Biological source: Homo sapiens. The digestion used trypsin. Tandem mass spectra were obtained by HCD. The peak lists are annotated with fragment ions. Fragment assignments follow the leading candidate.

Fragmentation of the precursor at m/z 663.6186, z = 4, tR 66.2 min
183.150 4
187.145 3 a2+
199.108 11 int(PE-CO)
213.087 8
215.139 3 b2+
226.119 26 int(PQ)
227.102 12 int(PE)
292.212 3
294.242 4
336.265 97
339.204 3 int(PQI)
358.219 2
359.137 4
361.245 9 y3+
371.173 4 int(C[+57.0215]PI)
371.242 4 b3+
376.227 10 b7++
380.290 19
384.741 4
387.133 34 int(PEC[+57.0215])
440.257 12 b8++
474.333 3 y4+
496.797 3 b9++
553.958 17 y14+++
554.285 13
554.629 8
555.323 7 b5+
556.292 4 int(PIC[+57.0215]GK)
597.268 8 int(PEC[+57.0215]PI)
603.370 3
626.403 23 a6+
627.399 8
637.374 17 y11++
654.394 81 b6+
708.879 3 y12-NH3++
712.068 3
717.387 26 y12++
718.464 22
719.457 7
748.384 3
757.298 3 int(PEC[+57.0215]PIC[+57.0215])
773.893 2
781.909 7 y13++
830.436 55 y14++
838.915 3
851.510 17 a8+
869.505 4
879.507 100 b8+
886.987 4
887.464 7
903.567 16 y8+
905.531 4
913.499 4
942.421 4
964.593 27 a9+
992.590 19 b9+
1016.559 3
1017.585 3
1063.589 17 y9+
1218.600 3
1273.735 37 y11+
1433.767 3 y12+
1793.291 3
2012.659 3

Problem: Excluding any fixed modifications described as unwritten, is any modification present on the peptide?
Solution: Yes, list carbamidomethylation on C12 and carbamidomethylation on C15.

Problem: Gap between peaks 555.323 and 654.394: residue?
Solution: They sit 99.071 apart, and that matches valine (V) (residue mass 99.068).

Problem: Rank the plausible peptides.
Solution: TLRPSVPQIPEC[+57.0215]PIC[+57.0215]GKPFLTLK
Match probability: 99%

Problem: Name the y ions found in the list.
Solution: y3, y4, y8, y9, y11, y12, y13 and y14.

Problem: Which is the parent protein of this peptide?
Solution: Structure-specific endonuclease subunit SLX4 (SLX4, Q8IY92), residues 325 to 347.